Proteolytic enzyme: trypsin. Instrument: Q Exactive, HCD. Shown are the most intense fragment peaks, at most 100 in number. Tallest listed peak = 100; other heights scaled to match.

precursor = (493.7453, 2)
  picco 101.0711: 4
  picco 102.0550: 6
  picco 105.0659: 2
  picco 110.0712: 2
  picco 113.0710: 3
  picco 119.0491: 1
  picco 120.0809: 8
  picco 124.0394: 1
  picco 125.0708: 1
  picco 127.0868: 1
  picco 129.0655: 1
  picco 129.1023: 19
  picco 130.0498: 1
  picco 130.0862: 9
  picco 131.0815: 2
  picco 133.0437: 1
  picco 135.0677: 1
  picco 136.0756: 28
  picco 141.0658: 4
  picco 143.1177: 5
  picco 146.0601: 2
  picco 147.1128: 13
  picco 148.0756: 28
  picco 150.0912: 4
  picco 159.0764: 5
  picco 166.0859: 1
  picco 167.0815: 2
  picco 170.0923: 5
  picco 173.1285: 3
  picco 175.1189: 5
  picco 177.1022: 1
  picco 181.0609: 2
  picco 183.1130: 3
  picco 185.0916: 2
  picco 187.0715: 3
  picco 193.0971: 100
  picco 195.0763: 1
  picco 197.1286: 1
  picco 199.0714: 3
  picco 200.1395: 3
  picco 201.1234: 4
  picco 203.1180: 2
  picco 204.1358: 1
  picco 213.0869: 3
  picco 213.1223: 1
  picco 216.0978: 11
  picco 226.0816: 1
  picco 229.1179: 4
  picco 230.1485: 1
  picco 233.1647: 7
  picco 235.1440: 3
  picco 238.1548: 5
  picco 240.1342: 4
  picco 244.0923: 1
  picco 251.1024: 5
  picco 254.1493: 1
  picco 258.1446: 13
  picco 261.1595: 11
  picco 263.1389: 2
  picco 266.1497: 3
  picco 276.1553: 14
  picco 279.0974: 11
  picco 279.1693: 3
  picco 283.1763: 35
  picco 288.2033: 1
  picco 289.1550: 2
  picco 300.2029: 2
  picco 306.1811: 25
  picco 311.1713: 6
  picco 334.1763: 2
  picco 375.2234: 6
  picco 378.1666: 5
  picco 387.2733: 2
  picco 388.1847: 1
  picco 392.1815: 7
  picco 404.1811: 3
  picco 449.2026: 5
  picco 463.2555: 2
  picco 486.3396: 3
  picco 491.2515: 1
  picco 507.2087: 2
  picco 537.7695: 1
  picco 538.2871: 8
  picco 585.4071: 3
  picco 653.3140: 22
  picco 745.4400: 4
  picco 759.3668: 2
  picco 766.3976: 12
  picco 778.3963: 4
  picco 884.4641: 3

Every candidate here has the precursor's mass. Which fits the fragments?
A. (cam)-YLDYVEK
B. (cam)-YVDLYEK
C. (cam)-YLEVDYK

Selected: A, (cam)-YLDYVEK. Compare the matched b and y ions: 8 for A, 3 for B and 4 for C.

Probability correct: 90%
Fragment assignments: immonium E 102.06, y1-18 129.10, y1-17 130.09, immonium Y 136.08, y1 147.11, a1 193.10, internal LD-28 201.12, internal LD 229.12, internal YV-28 235.14, internal DY-28 251.10, y2-18 258.14, internal YV 263.14, y2 276.16, internal DY 279.10, a2 306.18, b2 334.18, y3 375.22, internal DYV 378.17, internal LDY 392.18, b3 449.20, internal LDYV 491.25, internal DYVE 507.21, y4 538.29, y5 653.31, y6 766.40